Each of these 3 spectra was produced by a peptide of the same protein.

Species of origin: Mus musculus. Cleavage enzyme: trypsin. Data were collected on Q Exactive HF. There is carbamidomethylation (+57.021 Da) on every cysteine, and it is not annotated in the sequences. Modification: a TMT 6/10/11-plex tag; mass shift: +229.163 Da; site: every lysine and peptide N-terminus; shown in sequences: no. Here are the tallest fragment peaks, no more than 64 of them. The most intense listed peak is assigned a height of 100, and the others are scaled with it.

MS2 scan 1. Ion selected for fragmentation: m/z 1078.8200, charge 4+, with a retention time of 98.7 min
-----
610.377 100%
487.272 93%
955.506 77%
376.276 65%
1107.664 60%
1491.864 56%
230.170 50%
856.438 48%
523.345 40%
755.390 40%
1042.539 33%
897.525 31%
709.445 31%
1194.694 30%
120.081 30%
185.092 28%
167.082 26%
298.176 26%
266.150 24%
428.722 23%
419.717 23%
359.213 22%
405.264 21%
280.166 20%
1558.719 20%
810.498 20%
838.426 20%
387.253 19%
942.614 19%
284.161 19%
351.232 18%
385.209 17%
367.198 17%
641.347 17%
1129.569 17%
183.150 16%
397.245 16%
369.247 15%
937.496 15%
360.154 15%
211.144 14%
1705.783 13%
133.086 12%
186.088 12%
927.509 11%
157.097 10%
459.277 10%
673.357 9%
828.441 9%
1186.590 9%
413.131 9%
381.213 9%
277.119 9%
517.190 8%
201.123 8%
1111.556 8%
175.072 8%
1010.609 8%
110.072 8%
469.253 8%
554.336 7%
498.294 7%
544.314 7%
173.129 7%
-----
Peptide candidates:
1. EQPGNTVSSGQEDFPSVLFETAASLPSLSPLSTVSFK, 99%
Annotated peaks: 610.38 y3+, 487.27 b2+, 955.51 b7+, 376.28 y1+, 1107.66 y8+, 1491.86 y12+, 230.17 cleaved tag, 856.44 b6+, 523.35 y2+, 755.39 b5+, 1042.54 b8+, 897.53 y6+, 709.45 y4+, 1194.69 y9+, 120.08 F immonium, 185.09 internal-PS, 167.08 internal-PS-H2O, 298.18 internal-SLP, 266.15 internal-PSV-H2O, 359.21 b1+, 280.17 internal-SLP-H2O, 1558.72 b13+, 810.50 y5+, 838.43 b6-H2O+, 284.16 internal-PSV, 385.21 internal-SLPS, 641.35 b4+, 1129.57 b9+, 183.15 internal-LP-CO, 397.25 internal-PSVL, 937.50 b7-H2O+, 360.15 internal-DFP, 211.14 internal-LP, 1705.78 b14+, 186.09 internal-GQ, 927.51 a7+, 157.10 internal-PS-CO, 459.28 a2+, 673.36 internal-PSVLFE, 828.44 a6+, 1186.59 b10+, 277.12 internal-FE, 201.12 internal-TV, 1111.56 b9-H2O+, 175.07 internal-SS, 1010.61 y7+, 554.34 y8++, 498.29 internal-PLSTV, 544.31 internal-PSVLF, 173.13 internal-TV-CO

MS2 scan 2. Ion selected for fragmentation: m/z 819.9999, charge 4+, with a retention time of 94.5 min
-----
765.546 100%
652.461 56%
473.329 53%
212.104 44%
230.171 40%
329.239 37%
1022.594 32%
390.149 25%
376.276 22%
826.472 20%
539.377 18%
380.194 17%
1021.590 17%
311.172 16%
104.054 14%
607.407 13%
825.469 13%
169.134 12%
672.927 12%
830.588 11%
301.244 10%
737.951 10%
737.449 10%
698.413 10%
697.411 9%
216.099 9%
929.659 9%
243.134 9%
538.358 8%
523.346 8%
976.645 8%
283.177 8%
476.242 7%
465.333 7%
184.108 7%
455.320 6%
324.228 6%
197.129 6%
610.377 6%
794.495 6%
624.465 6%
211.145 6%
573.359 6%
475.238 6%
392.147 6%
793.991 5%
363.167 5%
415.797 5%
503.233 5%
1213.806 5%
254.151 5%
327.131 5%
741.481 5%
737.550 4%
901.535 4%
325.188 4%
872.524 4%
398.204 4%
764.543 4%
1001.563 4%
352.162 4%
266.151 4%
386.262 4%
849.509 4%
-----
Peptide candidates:
1. VPLLLPNVSALESQIEMGNIVKPK, 99%
Annotated peaks: 765.55 b5+, 652.46 b4+, 473.33 y2+, 212.10 internal-PN, 230.17 cleaved tag, 329.24 b1+, 1022.59 y14++, 376.28 y1+, 539.38 b3+, 311.17 internal-PNV, 104.05 M immonium, 607.41 y7++, 672.93 y8++, 830.59 y3+, 301.24 a1+, 737.95 y9++ 13C, 737.45 y9++, 216.10 internal-SQ, 929.66 y4+, 243.13 internal-LE, 976.65 b7+, 465.33 y4++, 184.11 internal-PN-CO, 455.32 y2-H2O+, 324.23 internal-PLL, 794.50 y10++ 13C, 624.47 a4+, 211.15 internal-PL, 793.99 y10++, 415.80 y3++, 1213.81 y7+, 737.55 a5+, 901.54 y12++, 325.19 internal-LPN, 398.20 internal-PNVS, 386.26 y6+++, 849.51 y11-NH3++

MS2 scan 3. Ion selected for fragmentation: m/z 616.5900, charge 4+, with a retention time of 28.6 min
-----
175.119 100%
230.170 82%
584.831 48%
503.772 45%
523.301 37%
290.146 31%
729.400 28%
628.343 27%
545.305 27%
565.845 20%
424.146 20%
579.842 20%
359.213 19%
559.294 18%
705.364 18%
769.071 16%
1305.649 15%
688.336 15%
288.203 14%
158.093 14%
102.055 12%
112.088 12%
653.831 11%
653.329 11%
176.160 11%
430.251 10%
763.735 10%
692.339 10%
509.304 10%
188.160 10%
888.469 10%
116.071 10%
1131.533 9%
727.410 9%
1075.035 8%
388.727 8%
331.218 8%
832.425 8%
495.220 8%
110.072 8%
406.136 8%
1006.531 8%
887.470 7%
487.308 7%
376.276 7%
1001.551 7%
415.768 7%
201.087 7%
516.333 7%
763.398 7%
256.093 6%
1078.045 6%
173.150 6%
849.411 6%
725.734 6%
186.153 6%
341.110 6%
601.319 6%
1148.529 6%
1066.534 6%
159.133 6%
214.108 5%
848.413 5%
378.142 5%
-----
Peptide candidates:
1. EAEEKLPSDTEKEDR, 99%
Annotated peaks: 175.12 y1+, 230.17 cleaved tag, 503.77 y6++, 523.30 b5++, 290.15 y2+, 729.40 b9++, 579.84 b6++, 359.21 b1+, 559.29 b3+, 1305.65 y9+, 688.34 b4+, 158.09 y1-NH3+, 102.06 E immonium, 112.09 R-NH3 immonium, 653.83 y9++ 13C, 653.33 y9++, 430.25 b2+, 763.74 b14+++, 888.47 y5-NH3+, 388.73 y4++, 331.22 a1+, 1006.53 y6+, 887.47 internal-PSDTEK, 487.31 internal-EK, 201.09 internal-AE

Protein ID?
Reticulon-4 (Rtn4, Q99P72).

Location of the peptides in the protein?
EQPGNTVSSGQEDFPSVLFETAASLPSLSPLSTVSFK (195-231), VPLLLPNVSALESQIEMGNIVKPK (918-941), EAEEKLPSDTEKEDR (946-960).

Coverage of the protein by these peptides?
The coverage comes to 76 of 1162 residues, or 7%.